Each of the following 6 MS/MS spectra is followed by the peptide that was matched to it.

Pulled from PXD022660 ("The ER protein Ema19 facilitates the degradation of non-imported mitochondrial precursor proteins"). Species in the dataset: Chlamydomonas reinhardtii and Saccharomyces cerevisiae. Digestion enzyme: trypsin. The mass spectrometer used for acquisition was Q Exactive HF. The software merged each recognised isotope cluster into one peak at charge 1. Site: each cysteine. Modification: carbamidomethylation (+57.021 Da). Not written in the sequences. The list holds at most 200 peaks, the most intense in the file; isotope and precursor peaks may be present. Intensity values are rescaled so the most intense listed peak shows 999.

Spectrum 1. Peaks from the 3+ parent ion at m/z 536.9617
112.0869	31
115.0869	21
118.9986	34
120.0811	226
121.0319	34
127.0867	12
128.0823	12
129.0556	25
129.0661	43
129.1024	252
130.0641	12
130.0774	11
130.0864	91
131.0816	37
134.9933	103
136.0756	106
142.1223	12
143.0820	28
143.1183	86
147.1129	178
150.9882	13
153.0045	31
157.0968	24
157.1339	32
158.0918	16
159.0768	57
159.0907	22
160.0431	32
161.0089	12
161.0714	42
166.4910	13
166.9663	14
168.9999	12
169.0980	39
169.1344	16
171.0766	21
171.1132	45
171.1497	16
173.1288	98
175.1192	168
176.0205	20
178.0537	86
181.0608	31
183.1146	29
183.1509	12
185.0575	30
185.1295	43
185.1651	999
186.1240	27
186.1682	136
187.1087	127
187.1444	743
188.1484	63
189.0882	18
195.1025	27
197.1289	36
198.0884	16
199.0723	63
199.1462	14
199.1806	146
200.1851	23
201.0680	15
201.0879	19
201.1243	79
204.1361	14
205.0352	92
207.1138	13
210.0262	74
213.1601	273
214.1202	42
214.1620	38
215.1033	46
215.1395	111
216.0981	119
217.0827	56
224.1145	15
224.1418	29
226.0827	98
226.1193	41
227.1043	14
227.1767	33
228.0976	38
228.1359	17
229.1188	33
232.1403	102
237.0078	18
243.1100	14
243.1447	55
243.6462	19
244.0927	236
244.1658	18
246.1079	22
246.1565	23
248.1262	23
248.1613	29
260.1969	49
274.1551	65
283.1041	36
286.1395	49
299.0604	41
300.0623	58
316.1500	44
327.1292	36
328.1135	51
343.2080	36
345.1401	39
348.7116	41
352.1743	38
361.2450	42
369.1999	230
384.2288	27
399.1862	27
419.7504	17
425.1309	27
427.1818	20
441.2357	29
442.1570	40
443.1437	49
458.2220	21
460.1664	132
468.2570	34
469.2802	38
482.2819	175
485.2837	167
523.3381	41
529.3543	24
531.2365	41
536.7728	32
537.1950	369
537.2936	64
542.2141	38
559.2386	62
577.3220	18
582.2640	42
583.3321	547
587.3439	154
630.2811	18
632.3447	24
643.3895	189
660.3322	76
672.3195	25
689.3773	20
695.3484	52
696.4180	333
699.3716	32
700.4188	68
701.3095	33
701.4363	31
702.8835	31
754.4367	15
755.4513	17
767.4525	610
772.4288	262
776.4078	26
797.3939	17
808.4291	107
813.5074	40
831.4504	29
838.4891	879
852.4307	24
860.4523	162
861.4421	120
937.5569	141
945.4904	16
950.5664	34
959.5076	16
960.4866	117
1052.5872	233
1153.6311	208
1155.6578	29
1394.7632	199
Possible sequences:
1) LVNETDVAAITLHGR (prob. 0.99)
Peak assignments: 112.09 [immonium R-17]; 115.09 [internal AA-28]; 143.08 [internal AA]; 143.12 [internal VA-28]; 157.13 [internal AI-28]; 158.09 [y1-17]; 171.11 [internal VA]; 175.12 [y1]; 185.13 [internal AI]; 185.17 [a2]; 186.12 [internal VN-28]; 186.17 [a2 M+1]; 187.11 [internal DV-28]; 187.14 [internal IT-28]; 188.15 [internal IT-28 M+1]; 189.09 [internal TD-28]; 197.13 [internal IT-18]; 199.07 [internal TD-18]; 213.16 [b2]; 214.12 [internal VN]; 214.16 [b2 M+1]; 215.10 [internal DV]; 215.14 [internal IT]; 216.10 [internal NE-28]; 217.08 [internal TD]; 226.08 [internal NE-18]; 232.14 [y2]; 244.09 [internal NE]; 286.14 [internal DVA]; 316.15 [internal TDV]; 327.13 [internal NET-18]; 345.14 [internal NET]; 348.71 [y6^2+]; 352.17 [y3-17]; 369.20 [y3]; 384.23 [y7^2+]; 419.75 [y8^2+]; 460.17 [internal NETD]; 469.28 [y9^2+]; 482.28 [y4]; 577.32 [y11^2+]; 583.33 [y5]; 672.32 [b6]; 689.38 [b13^2+]; 696.42 [y6]; 767.45 [y7]; 838.49 [y8]; 937.56 [y9]; 1052.59 [y10]; 1153.63 [y11]

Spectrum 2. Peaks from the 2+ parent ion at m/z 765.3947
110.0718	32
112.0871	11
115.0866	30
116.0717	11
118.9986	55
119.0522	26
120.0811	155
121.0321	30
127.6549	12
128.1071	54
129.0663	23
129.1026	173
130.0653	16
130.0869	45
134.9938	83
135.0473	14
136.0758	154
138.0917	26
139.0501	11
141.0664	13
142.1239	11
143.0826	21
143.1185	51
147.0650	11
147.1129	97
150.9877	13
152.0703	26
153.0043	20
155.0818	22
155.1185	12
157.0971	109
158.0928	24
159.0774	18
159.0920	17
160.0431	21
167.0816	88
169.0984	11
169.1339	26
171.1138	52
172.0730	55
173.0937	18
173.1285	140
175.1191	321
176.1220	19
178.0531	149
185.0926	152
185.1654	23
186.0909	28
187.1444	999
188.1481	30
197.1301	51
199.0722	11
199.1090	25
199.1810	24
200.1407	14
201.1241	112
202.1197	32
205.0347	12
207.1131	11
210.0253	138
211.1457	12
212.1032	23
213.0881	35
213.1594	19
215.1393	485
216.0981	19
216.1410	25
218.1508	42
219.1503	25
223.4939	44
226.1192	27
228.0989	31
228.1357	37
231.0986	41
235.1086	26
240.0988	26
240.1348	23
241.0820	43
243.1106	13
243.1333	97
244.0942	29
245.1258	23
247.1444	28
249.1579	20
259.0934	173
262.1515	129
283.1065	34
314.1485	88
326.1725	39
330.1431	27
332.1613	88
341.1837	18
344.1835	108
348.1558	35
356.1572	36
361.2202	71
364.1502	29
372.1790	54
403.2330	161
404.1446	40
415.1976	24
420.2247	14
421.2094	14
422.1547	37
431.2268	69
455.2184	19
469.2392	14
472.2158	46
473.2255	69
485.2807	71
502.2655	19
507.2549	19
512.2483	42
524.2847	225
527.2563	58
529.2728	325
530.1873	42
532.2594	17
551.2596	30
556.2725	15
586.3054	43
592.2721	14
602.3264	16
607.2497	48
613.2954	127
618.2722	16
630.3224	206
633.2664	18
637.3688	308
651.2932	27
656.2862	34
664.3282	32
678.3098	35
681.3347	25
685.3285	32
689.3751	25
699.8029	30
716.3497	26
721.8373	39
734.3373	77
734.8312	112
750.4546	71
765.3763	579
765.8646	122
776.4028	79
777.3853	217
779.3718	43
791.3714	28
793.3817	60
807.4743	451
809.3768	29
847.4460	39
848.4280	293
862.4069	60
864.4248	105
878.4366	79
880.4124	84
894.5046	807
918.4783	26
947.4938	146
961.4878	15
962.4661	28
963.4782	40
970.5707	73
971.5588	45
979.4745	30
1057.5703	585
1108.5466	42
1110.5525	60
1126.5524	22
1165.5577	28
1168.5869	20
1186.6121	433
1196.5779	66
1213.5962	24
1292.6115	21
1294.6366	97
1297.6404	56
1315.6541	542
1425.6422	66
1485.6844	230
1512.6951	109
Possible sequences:
1) TLEEYSGIIYVSR (prob. 0.99)
Peak assignments: 112.09 [immonium R-17]; 136.08 [immonium Y]; 143.12 [internal GI-28]; 158.09 [y1-17]; 171.11 [internal GI]; 175.12 [y1]; 176.12 [y1 M+1]; 187.14 [a2]; 188.15 [a2 M+1]; 197.13 [b2-18]; 215.14 [b2]; 216.14 [b2 M+1]; 231.10 [internal EE-28]; 241.08 [internal EE-18]; 243.13 [internal LE]; 245.13 [y2-17]; 259.09 [internal EE]; 262.15 [y2]; 326.17 [b3-18]; 344.18 [b3]; 361.22 [y3]; 372.18 [internal LEE]; 404.14 [internal EEY-18]; 421.21 [internal YSGI]; 422.15 [internal EEY]; 455.22 [b4-18]; 473.23 [b4]; 507.25 [y4-17]; 524.28 [y4]; 618.27 [b5-18]; 637.37 [y5]; 750.45 [y6]; 807.47 [y7]; 894.50 [y8]; 1057.57 [y9]; 1186.61 [y10]; 1297.64 [y11-18]; 1315.65 [y11]

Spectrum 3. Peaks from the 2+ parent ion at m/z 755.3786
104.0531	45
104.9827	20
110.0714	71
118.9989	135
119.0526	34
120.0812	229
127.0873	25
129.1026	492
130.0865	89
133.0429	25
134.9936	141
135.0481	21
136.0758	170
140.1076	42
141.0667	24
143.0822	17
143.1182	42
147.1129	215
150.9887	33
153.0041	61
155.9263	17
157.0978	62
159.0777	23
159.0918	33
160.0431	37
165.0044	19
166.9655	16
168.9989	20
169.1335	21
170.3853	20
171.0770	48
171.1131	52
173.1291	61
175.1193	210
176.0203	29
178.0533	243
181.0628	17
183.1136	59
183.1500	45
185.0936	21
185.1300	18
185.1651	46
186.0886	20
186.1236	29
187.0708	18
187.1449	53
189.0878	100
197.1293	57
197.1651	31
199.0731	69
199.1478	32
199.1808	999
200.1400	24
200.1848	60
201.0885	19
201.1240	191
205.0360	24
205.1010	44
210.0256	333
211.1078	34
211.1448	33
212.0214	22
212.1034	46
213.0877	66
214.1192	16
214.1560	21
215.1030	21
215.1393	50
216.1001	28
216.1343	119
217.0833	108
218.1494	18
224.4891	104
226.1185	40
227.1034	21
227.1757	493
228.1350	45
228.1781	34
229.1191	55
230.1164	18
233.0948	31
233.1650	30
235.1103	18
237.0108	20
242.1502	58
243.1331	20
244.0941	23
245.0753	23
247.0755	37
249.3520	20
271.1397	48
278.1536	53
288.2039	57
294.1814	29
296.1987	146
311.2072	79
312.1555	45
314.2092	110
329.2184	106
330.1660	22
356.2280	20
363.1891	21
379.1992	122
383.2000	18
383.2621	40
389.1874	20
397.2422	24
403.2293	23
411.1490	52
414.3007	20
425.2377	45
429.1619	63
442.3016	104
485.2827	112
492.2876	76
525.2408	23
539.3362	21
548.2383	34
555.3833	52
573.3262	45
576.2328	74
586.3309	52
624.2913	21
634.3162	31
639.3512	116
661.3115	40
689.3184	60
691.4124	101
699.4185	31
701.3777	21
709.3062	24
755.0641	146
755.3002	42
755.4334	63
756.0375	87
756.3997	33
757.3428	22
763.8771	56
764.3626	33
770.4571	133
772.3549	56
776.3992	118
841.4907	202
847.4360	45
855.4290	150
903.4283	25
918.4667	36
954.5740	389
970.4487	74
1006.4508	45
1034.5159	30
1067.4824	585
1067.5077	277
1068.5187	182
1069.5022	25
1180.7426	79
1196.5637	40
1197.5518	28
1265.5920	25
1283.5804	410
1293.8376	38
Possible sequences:
1) LLSEPDSEFLTMK (prob. 0.99)
Peak assignments: 104.05 [immonium M]; 120.08 [immonium F]; 129.10 [y1-18]; 130.09 [y1-17]; 147.11 [y1]; 199.18 [a2]; 200.18 [a2 M+1]; 227.18 [b2]; 228.18 [b2 M+1]; 278.15 [y2]; 296.20 [b3-18]; 312.16 [internal LSE-18]; 314.21 [b3]; 330.17 [internal LSE]; 379.20 [y3]; 425.24 [b4-18]; 429.16 [internal SEPD]; 492.29 [y4]; 576.23 [internal PDSEF]; 639.35 [y5]; 689.32 [internal PDSEFL]; 855.43 [y7]; 970.45 [y8]; 1067.51 [y9]; 1068.52 [y9 M+1]; 1196.56 [y10]; 1265.59 [y11-18]; 1283.58 [y11]

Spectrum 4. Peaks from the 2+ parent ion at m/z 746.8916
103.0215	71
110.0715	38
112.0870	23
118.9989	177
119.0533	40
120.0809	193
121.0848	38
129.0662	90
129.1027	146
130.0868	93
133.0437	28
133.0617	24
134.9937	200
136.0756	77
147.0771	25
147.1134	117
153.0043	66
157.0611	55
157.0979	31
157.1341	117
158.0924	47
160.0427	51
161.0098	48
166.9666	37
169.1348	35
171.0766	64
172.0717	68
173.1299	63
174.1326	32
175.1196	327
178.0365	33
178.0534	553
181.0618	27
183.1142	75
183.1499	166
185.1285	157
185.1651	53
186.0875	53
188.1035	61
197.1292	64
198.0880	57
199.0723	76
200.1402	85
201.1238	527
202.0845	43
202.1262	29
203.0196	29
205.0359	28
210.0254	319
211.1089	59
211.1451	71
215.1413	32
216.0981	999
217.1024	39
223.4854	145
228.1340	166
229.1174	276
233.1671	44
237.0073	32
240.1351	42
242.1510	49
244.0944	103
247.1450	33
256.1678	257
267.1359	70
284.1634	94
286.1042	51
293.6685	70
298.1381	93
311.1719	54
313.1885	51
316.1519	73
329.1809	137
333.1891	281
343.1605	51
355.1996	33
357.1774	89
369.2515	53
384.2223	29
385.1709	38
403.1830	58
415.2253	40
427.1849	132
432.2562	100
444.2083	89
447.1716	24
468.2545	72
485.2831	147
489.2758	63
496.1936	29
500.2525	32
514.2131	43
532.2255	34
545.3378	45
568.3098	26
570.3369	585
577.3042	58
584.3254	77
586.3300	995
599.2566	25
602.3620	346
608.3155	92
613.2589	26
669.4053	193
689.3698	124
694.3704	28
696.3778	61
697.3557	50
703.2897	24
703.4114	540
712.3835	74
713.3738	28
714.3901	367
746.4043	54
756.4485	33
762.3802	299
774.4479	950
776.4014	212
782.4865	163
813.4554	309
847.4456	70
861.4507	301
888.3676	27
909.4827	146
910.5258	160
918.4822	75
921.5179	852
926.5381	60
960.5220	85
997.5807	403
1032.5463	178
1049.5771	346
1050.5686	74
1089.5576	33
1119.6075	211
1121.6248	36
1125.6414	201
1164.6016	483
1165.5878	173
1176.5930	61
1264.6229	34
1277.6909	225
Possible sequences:
1) TNLDQFATGLVGTR (prob. 0.99)
Peak assignments: 112.09 [immonium R-17]; 120.08 [immonium F]; 121.08 [immonium F M+1]; 158.09 [y1-17]; 175.12 [y1]; 188.10 [a2]; 198.09 [b2-18]; 199.07 [b2-17]; 216.10 [b2]; 217.10 [b2 M+1]; 311.17 [b3-18]; 329.18 [b3]; 333.19 [y3]; 343.16 [internal NLD]; 357.18 [internal LDQ]; 415.23 [y4-17]; 427.18 [b4-17]; 432.26 [y4]; 444.21 [b4]; 545.34 [y5]; 602.36 [y6]; 703.41 [y7]; 774.45 [y8]; 921.52 [y9]; 1032.55 [y10-17]; 1049.58 [y10]; 1164.60 [y11]; 1277.69 [y12]

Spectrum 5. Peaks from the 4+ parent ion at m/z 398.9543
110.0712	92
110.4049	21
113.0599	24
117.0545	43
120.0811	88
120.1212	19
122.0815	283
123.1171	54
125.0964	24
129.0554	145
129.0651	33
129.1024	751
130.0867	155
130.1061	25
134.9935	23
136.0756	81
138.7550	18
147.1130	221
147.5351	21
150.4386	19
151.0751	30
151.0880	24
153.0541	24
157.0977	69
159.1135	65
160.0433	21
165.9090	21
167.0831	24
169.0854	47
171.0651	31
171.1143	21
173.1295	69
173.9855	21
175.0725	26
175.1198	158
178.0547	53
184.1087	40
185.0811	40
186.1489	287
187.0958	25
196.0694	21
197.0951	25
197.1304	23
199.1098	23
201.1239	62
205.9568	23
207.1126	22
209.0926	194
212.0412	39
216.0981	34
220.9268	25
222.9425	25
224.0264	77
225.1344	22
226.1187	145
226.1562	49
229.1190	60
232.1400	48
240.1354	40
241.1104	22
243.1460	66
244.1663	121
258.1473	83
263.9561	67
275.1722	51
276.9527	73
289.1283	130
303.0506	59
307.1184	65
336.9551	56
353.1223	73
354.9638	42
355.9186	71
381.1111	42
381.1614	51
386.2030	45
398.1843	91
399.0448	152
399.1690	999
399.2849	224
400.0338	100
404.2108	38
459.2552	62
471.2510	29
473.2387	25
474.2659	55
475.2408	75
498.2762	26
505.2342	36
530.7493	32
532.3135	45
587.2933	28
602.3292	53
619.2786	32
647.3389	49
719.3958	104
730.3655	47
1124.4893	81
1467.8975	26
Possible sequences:
1) INKLDSQM[Oxidation]DKEQK (prob. 0.90)
Peak assignments: 129.10 [y1-18]; 130.09 [y1-17]; 130.11 [y1-18 M+1]; 147.11 [y1]; 226.16 [b4-18^2+]; 258.15 [y2-17]; 275.17 [y2]; 386.20 [y3-18]; 404.21 [y3]; 473.24 [y8-64^2+]; 505.23 [y8^2+]; 532.31 [y4]; 647.34 [y5]; 1124.49 [y9]

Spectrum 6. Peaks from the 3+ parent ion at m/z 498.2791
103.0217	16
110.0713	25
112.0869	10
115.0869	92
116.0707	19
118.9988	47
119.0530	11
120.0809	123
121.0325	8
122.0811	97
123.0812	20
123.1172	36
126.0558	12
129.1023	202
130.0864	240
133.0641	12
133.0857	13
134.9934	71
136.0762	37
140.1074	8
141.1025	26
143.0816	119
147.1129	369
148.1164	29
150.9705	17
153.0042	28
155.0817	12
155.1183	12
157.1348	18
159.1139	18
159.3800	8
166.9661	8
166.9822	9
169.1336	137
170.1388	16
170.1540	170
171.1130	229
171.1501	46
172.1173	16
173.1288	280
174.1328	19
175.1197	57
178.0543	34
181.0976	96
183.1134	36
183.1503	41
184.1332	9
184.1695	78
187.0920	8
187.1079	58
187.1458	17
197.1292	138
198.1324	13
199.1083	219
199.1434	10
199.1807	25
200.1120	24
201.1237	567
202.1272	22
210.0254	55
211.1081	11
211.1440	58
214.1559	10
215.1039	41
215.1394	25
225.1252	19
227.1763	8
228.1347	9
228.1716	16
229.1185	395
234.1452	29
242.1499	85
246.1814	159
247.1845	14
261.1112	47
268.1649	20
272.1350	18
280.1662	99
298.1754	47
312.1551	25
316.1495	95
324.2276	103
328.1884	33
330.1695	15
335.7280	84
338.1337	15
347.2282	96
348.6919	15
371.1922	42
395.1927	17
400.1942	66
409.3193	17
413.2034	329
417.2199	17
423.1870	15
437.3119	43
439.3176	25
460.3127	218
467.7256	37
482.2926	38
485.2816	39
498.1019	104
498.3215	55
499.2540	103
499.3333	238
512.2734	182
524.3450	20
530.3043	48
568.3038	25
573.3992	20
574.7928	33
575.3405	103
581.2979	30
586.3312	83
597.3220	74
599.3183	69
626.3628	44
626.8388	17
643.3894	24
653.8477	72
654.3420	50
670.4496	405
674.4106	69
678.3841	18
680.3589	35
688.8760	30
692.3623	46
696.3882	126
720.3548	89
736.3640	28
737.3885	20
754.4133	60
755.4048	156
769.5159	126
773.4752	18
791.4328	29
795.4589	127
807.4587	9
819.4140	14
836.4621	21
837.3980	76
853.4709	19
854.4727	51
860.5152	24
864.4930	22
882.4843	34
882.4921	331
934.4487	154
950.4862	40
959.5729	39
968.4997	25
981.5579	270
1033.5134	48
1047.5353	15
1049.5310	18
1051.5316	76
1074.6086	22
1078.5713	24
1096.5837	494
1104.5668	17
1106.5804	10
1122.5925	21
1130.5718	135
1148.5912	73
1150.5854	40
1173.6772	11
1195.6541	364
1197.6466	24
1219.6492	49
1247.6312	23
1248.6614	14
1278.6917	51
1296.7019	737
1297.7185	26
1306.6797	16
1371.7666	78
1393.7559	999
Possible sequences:
1) SINLYELLSDVVK (prob. 0.90)
Peak assignments: 129.10 [y1-18]; 130.09 [y1-17]; 136.08 [immonium Y]; 147.11 [y1]; 148.12 [y1 M+1]; 173.13 [y3^2+]; 183.11 [b2-18]; 201.12 [b2]; 202.13 [b2 M+1]; 228.17 [y2-18]; 246.18 [y2]; 247.18 [y2 M+1]; 692.36 [a6]; 720.35 [b6]; 773.48 [y7]; 1130.57 [b10-18]; 1148.59 [b10]